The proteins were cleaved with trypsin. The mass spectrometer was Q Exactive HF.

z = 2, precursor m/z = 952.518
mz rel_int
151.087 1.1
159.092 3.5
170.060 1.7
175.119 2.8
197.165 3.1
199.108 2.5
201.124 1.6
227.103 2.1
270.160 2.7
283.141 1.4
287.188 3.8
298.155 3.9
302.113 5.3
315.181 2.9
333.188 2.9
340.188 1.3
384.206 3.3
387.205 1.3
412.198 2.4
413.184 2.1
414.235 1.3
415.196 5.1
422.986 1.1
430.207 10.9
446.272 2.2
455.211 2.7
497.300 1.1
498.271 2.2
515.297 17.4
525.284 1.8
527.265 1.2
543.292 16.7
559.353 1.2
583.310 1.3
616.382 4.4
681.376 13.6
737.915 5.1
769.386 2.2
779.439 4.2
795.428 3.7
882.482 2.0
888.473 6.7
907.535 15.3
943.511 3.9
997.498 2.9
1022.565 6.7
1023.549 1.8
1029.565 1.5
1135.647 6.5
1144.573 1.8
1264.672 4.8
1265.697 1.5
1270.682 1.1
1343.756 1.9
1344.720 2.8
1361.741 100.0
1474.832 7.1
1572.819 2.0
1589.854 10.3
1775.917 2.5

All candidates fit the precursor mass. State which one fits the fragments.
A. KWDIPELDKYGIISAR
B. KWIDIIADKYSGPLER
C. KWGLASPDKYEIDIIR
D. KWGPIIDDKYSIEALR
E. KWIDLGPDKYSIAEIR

It's A: KWDIPELDKYGIISAR. Matched b and y ions stand at 24 for A, 9 for B, 6 for C, 6 for D and 9 for E.

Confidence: 99%
Explained peaks: 175.119 (y1), 333.188 (y3), 446.272 (y4), 559.353 (y5), 616.382 (y6), 779.439 (y7), 907.535 (y8), 1022.565 (y9), 1135.647 (y10), 1264.672 (y11), 1361.741 (y12), 681.376 (y12 2+), 1474.832 (y13), 737.915 (y13 2+), 1589.854 (y14), 795.428 (y14 2+), 1775.917 (y15), 888.473 (y15 2+), 315.181 (b2), 430.207 (b3), 543.292 (b4), 769.386 (b6), 882.482 (b7), 997.498 (b8), 1344.720 (y12-NH3), 1572.819 (y14-NH3), 298.155 (b2-NH3), 412.198 (b3-H2O), 413.184 (b3-NH3), 525.284 (b4-H2O), 287.188 (a2), 515.297 (a4), 943.511 (precursor-H2O 2+), 199.108 (internal-PE-CO), 201.124 (internal-IS), 227.103 (internal-PE), 302.113 (internal-WD), 340.188 (internal-IPE), 415.196 (internal-WDI), 455.211 (internal-DIPE), 583.310 (internal-PELDK), 159.092 (imm(W))